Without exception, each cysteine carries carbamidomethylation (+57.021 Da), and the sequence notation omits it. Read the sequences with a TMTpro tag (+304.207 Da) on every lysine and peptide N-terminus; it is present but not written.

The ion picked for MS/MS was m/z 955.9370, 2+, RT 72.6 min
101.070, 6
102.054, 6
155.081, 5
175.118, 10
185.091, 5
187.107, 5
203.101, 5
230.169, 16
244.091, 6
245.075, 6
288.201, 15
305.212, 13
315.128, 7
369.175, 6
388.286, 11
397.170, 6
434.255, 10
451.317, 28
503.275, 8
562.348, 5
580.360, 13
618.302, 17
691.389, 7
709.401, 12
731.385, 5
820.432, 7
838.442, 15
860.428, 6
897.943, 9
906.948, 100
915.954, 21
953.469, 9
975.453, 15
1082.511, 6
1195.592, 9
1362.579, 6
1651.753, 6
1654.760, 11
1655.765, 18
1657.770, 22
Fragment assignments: y1 at 451.317; y2 at 580.360; y3 at 709.401; y4 at 838.442; y5 at 953.469; y6 at 1082.511; y7 at 1195.592; b1 at 434.255; y2-18 at 562.348; y3-18 at 691.389; y4-18 at 820.432; b2-98 at 503.275; b3-98 at 618.302; b4-98 at 731.385; b5-98 at 860.428; b6-98 at 975.453; b9-98 at 1362.579; p-98(2+) at 906.948; int ED at 245.075; imm E at 102.054; whole tag at 305.212
Top candidate: ES[Phospho]DLEDEEEK
Assignment confidence: high
Mods: phosphorylation on S2; Molecular formula: C64[13C]14H126N13[15N]4O35P; Calculated monoisotopic mass: 1909.8691 Da; Observed mass: 1909.859 Da; Peptide ends: one end was not made by the enzyme

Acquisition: Experimental condition: fraction: 1. The protease here was trypsin. Fragment ions were generated by HCD.